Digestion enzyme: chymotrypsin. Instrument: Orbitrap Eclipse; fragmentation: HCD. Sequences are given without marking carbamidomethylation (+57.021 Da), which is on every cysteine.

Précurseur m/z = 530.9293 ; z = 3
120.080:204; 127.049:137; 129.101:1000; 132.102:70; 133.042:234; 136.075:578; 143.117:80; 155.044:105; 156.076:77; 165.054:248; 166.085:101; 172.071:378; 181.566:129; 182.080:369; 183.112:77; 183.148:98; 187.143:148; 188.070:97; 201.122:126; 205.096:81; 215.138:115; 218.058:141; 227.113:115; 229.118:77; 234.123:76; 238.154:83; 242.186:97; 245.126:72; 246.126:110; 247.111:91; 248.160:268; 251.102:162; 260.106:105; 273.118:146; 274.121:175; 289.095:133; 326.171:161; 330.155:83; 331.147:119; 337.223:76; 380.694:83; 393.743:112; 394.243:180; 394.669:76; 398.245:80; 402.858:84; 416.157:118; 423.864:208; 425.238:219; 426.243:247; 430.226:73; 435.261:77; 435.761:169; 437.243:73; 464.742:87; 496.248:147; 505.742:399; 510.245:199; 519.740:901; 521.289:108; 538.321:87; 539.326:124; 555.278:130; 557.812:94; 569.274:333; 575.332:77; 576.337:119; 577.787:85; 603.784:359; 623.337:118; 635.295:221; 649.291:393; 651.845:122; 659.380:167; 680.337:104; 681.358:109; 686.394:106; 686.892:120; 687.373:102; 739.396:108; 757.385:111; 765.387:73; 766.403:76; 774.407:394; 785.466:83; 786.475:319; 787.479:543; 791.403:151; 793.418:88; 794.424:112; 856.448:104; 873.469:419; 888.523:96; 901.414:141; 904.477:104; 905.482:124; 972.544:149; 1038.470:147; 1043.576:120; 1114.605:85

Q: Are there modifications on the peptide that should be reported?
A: No, nothing to report.

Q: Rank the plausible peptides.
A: {"CGAGMAAVVDKIREN": "99%"}

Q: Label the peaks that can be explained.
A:
873.469 y7
774.407 y6
133.042 a1
659.380 y5
972.544 y8
218.058 b2
289.095 b3
651.845 y12++
1043.576 y9
623.337 y11++
757.385 y6-NH3
856.448 y7-NH3
687.373 y13++
557.812 y10++
1114.605 y10
437.243 y7++

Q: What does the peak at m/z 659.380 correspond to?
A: The ion y5 accounts for m/z 659.380: the last 5 residues (KIREN), charge 1+.

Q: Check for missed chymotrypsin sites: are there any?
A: Count: 0.

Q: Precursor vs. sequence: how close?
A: m/z calculated: 530.9291. Resulting error: +0.4 ppm.

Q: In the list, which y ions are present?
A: y5, y6, y7, y8, y9, y10, y11, y12 and y13.